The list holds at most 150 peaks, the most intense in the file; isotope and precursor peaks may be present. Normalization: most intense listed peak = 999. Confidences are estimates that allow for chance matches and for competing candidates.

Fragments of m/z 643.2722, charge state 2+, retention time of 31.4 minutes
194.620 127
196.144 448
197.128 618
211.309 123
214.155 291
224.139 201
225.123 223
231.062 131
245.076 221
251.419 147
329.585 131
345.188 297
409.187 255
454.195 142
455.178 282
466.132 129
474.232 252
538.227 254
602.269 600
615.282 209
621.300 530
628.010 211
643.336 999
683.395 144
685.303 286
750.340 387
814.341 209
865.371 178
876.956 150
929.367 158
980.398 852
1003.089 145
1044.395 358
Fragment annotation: 214.155 a2, 224.139 b2-H2O, 225.123 b2-NH3, 345.188 y3-CH4SO, 409.187 y3, 454.195 b4-H2O, 455.178 b4-NH3, 474.232 y4-CH4SO, 538.227 y4, 621.300 y5-CH4SO, 685.303 y5, 750.340 y6-CH4SO, 814.341 y6, 865.371 y7-CH4SO, 929.367 y7, 980.398 y8-CH4SO, 1044.395 y8
Top hit: QLDDEFESM(ox)R
How sure: 99%
Next best: none close
Molecular formula: C52H80N14O22S; Theoretical neutral mass: 1284.5292 Da; Mass error: +0.5 ppm; Cleavages seen: 6 of 9; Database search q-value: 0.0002; Protein match: DNA-directed RNA polymerase subunit alpha (rpoA, Q8KAJ8); Protein positions: 244-253; Species: Chlorobaculum tepidum; Precursor neutral mass: 1284.530 Da; Order not shown by the fragments: Q1-L2, S8-R10

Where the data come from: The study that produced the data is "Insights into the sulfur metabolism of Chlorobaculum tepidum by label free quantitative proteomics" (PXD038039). This one is from Chlorobaculum tepidum TLS. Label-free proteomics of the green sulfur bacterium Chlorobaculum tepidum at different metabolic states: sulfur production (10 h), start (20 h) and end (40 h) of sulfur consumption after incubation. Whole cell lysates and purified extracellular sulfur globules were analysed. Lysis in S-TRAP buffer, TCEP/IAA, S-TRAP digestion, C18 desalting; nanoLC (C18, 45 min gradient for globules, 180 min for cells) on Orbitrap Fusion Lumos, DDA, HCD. The enzyme used for digestion was trypsin. Fragmentation | HCD.